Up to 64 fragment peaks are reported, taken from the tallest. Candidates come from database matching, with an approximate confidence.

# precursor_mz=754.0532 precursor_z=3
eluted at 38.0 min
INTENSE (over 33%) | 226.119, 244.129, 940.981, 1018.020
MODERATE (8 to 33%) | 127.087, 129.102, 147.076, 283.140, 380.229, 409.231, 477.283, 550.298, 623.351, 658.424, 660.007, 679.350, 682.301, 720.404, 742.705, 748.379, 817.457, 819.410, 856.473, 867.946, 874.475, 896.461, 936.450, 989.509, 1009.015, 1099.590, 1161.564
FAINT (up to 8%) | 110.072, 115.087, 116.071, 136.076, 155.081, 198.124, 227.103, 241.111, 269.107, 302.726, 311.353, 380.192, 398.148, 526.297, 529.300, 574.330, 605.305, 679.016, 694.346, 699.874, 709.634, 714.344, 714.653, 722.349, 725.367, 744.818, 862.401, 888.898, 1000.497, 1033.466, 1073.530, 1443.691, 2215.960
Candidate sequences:
  PQGPPQQEGNKPQGPPPPGKPQ, probability 99%
PTMs: none
Mass error: -0.8 ppm
Intensity explained: 79%
Protein match: Basic salivary proline-rich protein 4 (PRB4, P10163)
Species: Homo sapiens
Observed mass: 2259.138 Da
Stretches of unproven order: P1-Q2, P5-Q6, Q7-E8, G9-N10, P12-Q13, P18-K20
Assignments: y2 (244.129) | b2 (226.119) | y20++ (1018.020) | y18++ (940.981) | b20++ (1009.015) | precursor-NH3+++ (748.379) | y19+++ (660.007) | y6 (623.351) | y11++ (550.298) | b3 (283.140) | y19++ (989.509) | y8 (817.457) | y9 (874.475) | y7 (720.404) | y11 (1099.590) | y8++ (409.231) | y20+++ isotope (679.350) | b19-NH3++ (936.450) | internal PPGK (380.229) | internal GP-CO (127.087) | y1 (147.076) | b11 (1161.564) | internal PPPGK (477.283) | b16++ (819.410) | b14++ (722.349) | y20+++ (679.016) | a2 (198.124) | y2-NH3 (227.103) | internal GP (155.081) | b4 (380.192) | b20-NH3++ (1000.497) | y14++ (699.874) | y5 (526.297) | b8 (862.401) | internal PPPPGK (574.330) | b14 (1443.691) | b10 (1033.466) | y21-NH3++ (1073.530) | b6 (605.305)

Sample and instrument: The sample is from Homo sapiens. Precursors were fragmented using HCD.